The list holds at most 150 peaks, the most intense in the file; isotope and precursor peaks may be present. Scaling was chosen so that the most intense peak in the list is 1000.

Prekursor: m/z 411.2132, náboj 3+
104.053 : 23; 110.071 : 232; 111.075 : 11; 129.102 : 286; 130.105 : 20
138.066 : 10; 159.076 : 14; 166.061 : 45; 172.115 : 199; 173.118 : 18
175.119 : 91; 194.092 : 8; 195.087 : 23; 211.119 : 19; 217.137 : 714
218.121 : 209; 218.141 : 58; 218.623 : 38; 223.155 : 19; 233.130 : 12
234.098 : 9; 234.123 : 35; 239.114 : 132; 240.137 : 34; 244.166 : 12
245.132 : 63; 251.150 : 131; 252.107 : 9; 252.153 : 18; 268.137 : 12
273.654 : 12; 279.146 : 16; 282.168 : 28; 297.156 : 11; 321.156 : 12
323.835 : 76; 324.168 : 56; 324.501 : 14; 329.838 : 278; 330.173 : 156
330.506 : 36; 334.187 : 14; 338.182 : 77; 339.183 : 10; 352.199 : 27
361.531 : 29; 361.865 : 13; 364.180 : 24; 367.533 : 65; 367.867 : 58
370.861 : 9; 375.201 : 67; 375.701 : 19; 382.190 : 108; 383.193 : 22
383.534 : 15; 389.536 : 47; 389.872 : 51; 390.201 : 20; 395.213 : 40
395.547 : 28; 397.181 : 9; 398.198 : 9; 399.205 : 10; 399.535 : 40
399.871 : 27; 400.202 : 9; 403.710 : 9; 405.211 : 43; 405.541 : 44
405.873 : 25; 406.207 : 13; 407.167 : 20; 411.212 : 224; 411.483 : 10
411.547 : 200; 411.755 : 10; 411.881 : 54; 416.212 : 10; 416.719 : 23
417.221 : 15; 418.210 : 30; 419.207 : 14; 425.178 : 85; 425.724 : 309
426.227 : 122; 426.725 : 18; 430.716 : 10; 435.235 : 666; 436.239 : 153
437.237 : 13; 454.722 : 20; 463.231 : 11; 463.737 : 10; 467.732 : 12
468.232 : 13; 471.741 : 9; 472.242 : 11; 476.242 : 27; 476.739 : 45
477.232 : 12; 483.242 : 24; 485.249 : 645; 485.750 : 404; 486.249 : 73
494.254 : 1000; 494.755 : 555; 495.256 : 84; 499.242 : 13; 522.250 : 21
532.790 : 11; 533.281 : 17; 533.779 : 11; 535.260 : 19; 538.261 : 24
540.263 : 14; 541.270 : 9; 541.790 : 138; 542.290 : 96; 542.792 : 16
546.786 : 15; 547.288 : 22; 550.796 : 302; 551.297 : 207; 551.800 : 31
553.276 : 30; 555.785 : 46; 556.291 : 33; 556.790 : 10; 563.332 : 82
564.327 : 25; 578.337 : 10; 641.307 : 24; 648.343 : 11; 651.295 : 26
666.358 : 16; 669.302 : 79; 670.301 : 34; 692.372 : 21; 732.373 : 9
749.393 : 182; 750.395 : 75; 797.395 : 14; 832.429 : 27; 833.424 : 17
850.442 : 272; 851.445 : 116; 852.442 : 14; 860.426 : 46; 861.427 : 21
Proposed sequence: MIHTGEKPYR
Estimated probability: 0.99
Other contenders: none found
PTMs: none | Precursor mass error: -0.1 ppm | Residues whose order the peaks leave open: none
Fragment annotation: y1 175.119; y2 338.182; y3 435.235; y3 2+ 218.121; y4 563.332; y4 2+ 282.168; y5 692.372; y6 749.393; y6 2+ 375.201; y7 850.442; y7 2+ 425.724; y8 2+ 494.254; y8 3+ 329.838; y9 2+ 550.796; y9 3+ 367.533; b2 245.132; b3 382.190; b4 483.242; b5 540.263; b6 669.302; b7 797.395; b7 2+ 399.205; y2-NH3 321.156; y3-H2O 417.221; y3-NH3 418.210; y4-NH3 2+ 273.654; y6-NH3 732.373; y7-H2O 832.429; y7-H2O 2+ 416.719; y8-H2O 2+ 485.249; y9-H2O 2+ 541.790; b3-H2O 364.180; b5-H2O 522.250; b6-H2O 651.295; a2 217.137; a6 641.307; precursor-H2O 3+ 405.211; precursor-NH3 3+ 405.541; precursor 3+ 411.212; internal-TG 159.076; internal-HT-CO 211.119; internal-IH-CO 223.155; internal-HT 239.114; internal-IH 251.150; internal-IHT-H2O 334.187; internal-IHT 352.199; internal-TGEK 416.212; internal-HTGE 425.178; M immonium 104.053; H immonium 110.071; H immonium iso1 111.075; a2 iso1 218.141; y3 2+ iso1 218.623; internal-IH iso1 252.153; y8 3+ iso1 330.173; y8 3+ iso2 330.506; y2 iso1 339.183; y9 3+ iso1 367.867; y6 2+ iso1 375.701; b3 iso1 383.193; precursor-NH3 3+ iso1 405.873; precursor-NH3 3+ iso2 406.207; precursor 3+ iso1 411.547; precursor 3+ iso2 411.881; y7 2+ iso1 426.227; y7 2+ iso2 426.725; y3 iso1 436.239; y8-H2O 2+ iso1 485.750; y8-H2O 2+ iso2 486.249; y8 2+ iso1 494.755; y8 2+ iso2 495.256; b5 iso1 541.270; y9-H2O 2+ iso1 542.290; y9-H2O 2+ iso2 542.792; y9 2+ iso1 551.297; y9 2+ iso2 551.800; b6 iso1 670.301; y6 iso1 750.395; y7 iso1 851.445; y7 iso2 852.442

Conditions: Conditions of this sample: run type: standard. Fragmented by HCD. The peptides are synthetic standards.